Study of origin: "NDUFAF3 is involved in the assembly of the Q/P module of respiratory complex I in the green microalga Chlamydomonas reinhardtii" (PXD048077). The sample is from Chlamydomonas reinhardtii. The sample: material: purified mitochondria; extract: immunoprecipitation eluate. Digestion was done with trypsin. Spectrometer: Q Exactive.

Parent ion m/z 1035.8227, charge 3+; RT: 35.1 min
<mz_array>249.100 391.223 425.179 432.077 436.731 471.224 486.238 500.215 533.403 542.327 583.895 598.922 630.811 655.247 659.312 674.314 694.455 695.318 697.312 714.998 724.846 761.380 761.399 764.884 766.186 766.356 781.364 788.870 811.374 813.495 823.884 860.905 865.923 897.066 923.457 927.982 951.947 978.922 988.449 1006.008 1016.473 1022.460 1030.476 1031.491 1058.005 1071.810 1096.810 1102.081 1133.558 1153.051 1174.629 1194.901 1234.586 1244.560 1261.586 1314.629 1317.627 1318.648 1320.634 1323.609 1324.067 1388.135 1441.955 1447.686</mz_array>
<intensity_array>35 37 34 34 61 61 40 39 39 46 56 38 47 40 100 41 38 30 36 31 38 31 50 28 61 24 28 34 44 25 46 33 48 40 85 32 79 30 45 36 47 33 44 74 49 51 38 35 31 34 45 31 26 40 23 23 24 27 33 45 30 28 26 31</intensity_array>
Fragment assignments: 761.399 is y7; 630.811 is y13²⁺; 1317.627 is y14 +G; 659.312 is y14²⁺; 865.923 is y19²⁺; 1234.586 is y28²⁺; 249.100 is b2 +[Gln->pyro-Glu]-QH; 695.318 is b6; 766.356 is b7 +A; 1022.460 is b9 +QQ; 823.884 is b17²⁺; 951.947 is b21²⁺; 1388.135 is b30²⁺
Best candidate: [Gln->pyro-Glu]-QHFLEGAQQGPAGAAEAAAGGAGEGQGQNMLAK
Probability: 0.90
Mods: cyclisation to pyroglutamate on the N-terminus; Formula: C130H201N41O46S; Explained intensity: 22%; Cleavages seen: 12 of 32; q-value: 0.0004; Protein: MalT-like TPR region domain-containing protein (CHLRE_06g267300v5, A0A2K3DN49); Residues: 430-462; Measured neutral mass: 3104.446 Da; Residues whose order the peaks leave open: Q1-H2, F3-E5, G10-A14, A15-A17, A22-Q26, G27-M30, L31-K33